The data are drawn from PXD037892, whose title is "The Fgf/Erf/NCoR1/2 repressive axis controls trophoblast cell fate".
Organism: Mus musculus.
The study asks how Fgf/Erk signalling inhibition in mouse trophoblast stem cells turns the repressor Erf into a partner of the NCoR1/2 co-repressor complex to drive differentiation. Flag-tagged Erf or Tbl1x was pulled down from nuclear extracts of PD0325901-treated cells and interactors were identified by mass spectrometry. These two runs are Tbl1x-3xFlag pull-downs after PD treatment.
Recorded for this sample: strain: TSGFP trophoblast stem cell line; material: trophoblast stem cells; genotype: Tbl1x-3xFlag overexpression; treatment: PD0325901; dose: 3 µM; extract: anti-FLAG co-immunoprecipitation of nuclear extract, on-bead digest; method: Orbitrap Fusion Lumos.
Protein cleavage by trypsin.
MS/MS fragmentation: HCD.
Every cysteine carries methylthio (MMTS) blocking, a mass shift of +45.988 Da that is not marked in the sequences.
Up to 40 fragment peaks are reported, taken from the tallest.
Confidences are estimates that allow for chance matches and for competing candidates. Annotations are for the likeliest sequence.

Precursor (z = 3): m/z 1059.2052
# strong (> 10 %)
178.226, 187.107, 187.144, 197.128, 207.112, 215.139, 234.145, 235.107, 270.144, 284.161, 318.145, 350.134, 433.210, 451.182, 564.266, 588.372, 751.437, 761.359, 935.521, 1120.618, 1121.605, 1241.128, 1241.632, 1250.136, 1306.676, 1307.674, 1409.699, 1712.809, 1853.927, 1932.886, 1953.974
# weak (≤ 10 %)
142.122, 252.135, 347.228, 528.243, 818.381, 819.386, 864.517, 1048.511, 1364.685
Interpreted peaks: 187.144 -> a2; 197.128 -> b2-H2O; 207.112 -> int SF-CO; 215.139 -> b2; 234.145 -> y2; 235.107 -> int SF; 252.135 -> int PAT-H2O; 270.144 -> int PAT; 284.161 -> b3-H2O; 347.228 -> y3; 350.134 -> int SFD; 433.210 -> int PATY; 451.182 -> int TSFD; 564.266 -> b5; 588.372 -> y5; 751.437 -> y6; 864.517 -> y7; 1241.128 -> y23-H2O++; 1241.632 -> y23-H2O++ iso1; 1250.136 -> y23++; 1306.676 -> y24++; 1953.974 -> y18
Plausible peptides:
1) LTSFDIPATYLTGDKTDSEAANIYLQLSK: 0.90
PTMs: none; Chemical formula: C142H223N33O49; Monoisotopic mass: 3174.5972 Da; Precursor error: -1.1 ppm; Intensity explained: 59%; Cleavages seen: 9 of 28; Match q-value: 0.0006; Source protein: RecQ-like DNA helicase BLM (Blm, O88700); Measured neutral mass: 3174.594 Da; Stretches of unproven order: L1-T2, S3-D5, P7-L11, T12-N22, L25-Q26, S28-K29